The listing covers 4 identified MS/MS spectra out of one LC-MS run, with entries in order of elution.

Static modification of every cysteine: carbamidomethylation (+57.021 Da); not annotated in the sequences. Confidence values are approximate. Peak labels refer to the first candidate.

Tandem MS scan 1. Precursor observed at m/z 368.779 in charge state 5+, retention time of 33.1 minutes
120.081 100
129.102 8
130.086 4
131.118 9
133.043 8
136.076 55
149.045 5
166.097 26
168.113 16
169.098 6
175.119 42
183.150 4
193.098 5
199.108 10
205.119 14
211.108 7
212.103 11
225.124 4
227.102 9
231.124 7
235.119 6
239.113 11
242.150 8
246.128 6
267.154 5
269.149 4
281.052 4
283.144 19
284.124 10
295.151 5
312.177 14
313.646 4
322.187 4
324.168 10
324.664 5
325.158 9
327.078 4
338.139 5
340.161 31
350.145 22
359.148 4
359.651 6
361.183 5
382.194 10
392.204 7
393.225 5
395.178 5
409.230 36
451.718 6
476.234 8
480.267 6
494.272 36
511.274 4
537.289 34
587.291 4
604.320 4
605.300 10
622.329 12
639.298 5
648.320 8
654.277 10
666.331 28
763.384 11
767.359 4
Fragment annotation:
y(1)	175.119
y(2)	312.177
y(3)	409.230
y(3)++	205.119
y(4)	480.267
y(5)	537.289
y(5)++	269.149
y(6)	666.331
y(7)	763.384
y(7)++	382.194
y(2)-NH3	295.151
y(3)-NH3	392.204
y(6)-H2O	648.320
y(6)-H2O++	324.664
b(6)-H2O++	325.158
a(2)	283.144
internal AP	169.098
internal PE-CO	199.108
internal PE	227.102
internal PH	235.119
internal PEG	284.124
imm F	120.081
imm C(cam)	133.043
imm Y	136.076
Candidates:
1) FYGNGKHCLPEGAPHR [99%]
Measured neutral mass: 1838.859 Da

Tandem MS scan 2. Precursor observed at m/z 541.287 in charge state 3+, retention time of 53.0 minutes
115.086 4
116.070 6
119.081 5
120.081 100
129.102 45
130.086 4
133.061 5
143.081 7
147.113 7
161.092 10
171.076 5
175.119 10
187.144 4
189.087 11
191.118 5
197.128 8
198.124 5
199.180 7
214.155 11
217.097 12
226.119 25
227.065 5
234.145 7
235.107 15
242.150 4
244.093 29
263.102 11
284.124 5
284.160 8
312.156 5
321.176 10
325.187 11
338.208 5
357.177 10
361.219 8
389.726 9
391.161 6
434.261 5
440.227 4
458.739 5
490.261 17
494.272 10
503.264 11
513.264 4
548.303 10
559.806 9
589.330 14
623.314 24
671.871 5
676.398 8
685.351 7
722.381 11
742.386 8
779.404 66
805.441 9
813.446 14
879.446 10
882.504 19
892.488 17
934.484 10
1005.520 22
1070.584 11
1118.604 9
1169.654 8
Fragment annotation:
y(1)	147.113
y(2)	234.145
y(3)	321.176
y(3)++	161.092
y(4)	434.261
y(5)	548.303
y(6)	676.398
y(7)	805.441
y(8)	934.484
y(9)	1005.520
y(9)++	503.264
y(10)	1118.604
y(10)++	559.806
b(2)	263.102
b(3)	391.161
y(1)-H2O	129.102
y(1)-NH3	130.086
y(8)-H2O++	458.739
a(2)	235.107
internal DQL	357.177
imm F	120.081
Candidates:
1) FDQLLAEEKNISSK [99%]
Measured neutral mass: 1620.839 Da

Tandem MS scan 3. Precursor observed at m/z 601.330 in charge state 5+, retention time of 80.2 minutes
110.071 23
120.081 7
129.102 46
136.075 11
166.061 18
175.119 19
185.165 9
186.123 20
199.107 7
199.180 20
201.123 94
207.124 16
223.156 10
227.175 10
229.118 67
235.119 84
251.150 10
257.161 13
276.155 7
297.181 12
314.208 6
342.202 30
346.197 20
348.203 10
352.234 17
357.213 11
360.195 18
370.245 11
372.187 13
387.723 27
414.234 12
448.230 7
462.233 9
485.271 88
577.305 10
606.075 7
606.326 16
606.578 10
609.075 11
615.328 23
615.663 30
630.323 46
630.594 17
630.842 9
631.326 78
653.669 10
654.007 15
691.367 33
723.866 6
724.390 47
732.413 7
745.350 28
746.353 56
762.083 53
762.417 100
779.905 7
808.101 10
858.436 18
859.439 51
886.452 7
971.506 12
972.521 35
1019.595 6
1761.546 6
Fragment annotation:
y(1)	175.119
y(3)	448.230
y(6)++	387.723
y(12)++	723.866
y(15)+++	615.328
y(16)+++	653.669
y(17)+++	691.367
y(18)+++	724.390
y(19)+++	762.083
b(3)	257.161
b(4)	370.245
b(5)	485.271
b(7)++	360.195
y(7)-NH3	886.452
b(3)-H2O++	120.081
b(4)-H2O	352.234
internal VLE	342.202
internal PHL	348.203
internal KLD	357.213
internal GKLD	414.234
imm H	110.071
y(15)+++ isotope	615.663
y(16)+++ isotope	654.007
y(19)+++ isotope	762.417
Candidates:
1) AGKLDPHLVLDQLRCNGVLEGIRICR [90%]
Measured neutral mass: 3001.614 Da

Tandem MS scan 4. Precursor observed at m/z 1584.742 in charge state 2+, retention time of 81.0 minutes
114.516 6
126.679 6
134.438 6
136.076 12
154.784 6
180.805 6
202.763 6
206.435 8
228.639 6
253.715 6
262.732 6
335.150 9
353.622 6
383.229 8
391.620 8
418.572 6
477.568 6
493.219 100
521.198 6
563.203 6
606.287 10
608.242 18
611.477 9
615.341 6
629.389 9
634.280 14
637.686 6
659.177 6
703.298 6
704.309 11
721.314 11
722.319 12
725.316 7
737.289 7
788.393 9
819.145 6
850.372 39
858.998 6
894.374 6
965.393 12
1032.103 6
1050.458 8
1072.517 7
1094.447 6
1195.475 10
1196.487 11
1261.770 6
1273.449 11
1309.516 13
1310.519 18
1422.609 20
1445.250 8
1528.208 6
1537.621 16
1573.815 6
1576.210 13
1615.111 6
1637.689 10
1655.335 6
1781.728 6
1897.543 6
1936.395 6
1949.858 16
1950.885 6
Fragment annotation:
y(2)	335.150
y(4)	493.219
y(5)	608.242
y(6)	737.289
y(7)	850.372
y(8)	965.393
y(9)	1094.447
y(10)	1195.475
y(11)	1309.516
y(12)	1422.609
y(13)	1537.621
b(6)	521.198
b(7)	634.280
b(8)	721.314
b(8)-H2O	703.298
a(7)	606.287
prec-NH3++	1576.210
imm Y	136.076
y(10) isotope	1196.487
y(11) isotope	1310.519
Candidates:
1) DAGYGGLSLSIEGPSKVDINTEDLEDGTCR [90%]
Measured neutral mass: 3167.469 Da

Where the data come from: Sample from Homo sapiens. The sample: clinical group: histologically normal; time: adult; material: gallbladder; extract: basic reversed-phase peptide fractionation; method: basic reversed-phase fractionation, LTQ Orbitrap Elite; fraction: 07. Protease used: trypsin. MS2 fragmentation method: HCD.